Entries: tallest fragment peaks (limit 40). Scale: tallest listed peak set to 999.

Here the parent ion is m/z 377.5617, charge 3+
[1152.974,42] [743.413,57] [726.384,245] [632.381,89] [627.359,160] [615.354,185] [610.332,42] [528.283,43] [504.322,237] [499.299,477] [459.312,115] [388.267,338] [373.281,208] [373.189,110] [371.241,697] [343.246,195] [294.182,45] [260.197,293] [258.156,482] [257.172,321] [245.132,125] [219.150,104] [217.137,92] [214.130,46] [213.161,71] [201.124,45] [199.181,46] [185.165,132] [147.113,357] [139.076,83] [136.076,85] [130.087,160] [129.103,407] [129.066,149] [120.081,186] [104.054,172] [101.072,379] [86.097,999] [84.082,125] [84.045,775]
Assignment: RTLQQMLLK - high, 99%
Monoisotopic mass: 1129.6641 Da
Explained intensity: 76%
Bonds covered: 7 of 8
Neutral mass: 1129.663 Da
Order taken from the database: R1-T2
Annotation: y1 147.113, y2 260.197, y3 373.281, y4 504.322, y5 632.381, b2 258.156, b3 371.241, b4 499.299, b5 627.359, y1-H2O 129.103, y1-NH3 130.087, y5-NH3 615.354, y6-NH3 743.413, b5-NH3 610.332, a3 343.246, int(ML-CO) 217.137, int(ML) 245.132, int(QML) 373.189, immonium Q-NH3 84.045, immonium K-NH3 84.082, immonium L/I 86.097, immonium Q 101.072, immonium M 104.054

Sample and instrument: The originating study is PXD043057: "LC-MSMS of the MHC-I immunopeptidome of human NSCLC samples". Source species: Homo sapiens. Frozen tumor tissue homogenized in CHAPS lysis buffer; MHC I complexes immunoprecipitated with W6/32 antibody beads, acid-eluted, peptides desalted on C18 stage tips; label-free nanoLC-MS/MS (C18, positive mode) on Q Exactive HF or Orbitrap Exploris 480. Recorded for this sample: material: lung tumor tissue; clinical group: non-small cell lung carcinoma; extract: MHC class I immunoprecipitation (W6/32), eluted peptides. Sample preparation did not include digestion with a protease.